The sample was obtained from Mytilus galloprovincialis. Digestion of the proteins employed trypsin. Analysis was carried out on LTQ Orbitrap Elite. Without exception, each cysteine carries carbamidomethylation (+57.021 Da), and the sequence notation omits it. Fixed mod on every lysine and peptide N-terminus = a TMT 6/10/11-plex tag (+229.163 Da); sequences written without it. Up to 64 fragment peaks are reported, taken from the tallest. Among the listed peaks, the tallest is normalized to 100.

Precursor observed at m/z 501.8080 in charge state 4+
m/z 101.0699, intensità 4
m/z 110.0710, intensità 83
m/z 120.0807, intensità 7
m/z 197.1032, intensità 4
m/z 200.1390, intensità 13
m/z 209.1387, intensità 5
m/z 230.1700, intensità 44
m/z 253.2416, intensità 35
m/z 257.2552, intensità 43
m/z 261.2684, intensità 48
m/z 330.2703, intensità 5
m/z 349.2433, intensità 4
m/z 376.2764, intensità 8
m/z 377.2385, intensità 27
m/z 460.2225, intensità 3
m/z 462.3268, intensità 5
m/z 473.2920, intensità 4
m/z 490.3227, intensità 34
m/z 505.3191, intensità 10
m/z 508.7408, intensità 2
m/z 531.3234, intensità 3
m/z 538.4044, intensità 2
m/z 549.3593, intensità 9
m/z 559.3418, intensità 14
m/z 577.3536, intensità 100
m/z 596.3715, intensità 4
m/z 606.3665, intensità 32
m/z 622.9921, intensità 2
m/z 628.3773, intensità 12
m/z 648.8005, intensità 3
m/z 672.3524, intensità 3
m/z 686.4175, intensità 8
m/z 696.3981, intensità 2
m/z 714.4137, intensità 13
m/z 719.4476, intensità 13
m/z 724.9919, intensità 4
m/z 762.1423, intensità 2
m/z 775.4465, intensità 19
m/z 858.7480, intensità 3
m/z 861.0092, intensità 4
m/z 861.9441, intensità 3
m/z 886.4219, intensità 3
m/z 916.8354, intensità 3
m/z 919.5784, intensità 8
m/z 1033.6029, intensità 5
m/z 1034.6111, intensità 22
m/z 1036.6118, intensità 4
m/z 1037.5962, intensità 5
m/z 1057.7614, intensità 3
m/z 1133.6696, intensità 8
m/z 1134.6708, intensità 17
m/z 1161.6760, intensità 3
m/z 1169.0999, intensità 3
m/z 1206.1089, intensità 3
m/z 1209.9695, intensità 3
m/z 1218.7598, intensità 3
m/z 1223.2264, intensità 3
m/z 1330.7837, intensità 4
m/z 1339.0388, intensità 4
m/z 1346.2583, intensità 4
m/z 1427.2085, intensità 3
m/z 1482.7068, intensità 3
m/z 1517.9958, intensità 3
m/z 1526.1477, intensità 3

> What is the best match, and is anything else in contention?
FLSHVDKITEK
Conf.: high, 99%

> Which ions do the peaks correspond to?
imm(H) 110.0710
imm(F) 120.0807
cleaved tag 230.1700
a1 349.2433
y1 376.2764
b1 377.2385
a2 462.3268
internal DK 473.2920
b2 490.3227
y2 505.3191
a3 549.3593
b3-H2O 559.3418
b3 577.3536
y6++ 596.3715
y3 606.3665
a4 686.4175
b4-H2O 696.3981
b4 714.4137
y4 719.4476